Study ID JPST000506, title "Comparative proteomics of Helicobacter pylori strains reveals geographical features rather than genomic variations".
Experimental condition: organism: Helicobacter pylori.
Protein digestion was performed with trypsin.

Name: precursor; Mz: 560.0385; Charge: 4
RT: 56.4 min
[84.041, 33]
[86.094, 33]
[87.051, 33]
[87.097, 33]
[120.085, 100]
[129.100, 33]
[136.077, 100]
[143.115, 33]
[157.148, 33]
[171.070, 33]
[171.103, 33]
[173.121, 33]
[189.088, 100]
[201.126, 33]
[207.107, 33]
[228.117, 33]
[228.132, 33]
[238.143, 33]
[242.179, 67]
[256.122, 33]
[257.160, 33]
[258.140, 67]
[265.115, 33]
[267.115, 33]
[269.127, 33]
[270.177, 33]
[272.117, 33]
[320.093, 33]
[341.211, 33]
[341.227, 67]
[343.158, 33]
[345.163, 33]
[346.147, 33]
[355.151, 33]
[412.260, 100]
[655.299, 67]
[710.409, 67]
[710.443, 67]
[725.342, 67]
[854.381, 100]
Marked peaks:
- imm(E-H2O), 84.041
- imm(L/I), 86.094
- y1-H2O, 129.100
- imm(Y), 136.077
- a1, 143.115
- internal TS, 189.088
- internal IN, 228.132
- a2, 242.179
- y2-H2O, 257.160
- y2-NH3, 258.140
- internal YT, 265.115
- b2, 270.177
- b3, 341.211
- b4, 412.260
- y12-H2O²⁺, 655.299
- b7, 710.409
- y6, 725.342
- y7, 854.381
Ranked matches:
1. [Carbamidomethyl]-LVAAINAVTSETGVEAYTDQK | about even, 40%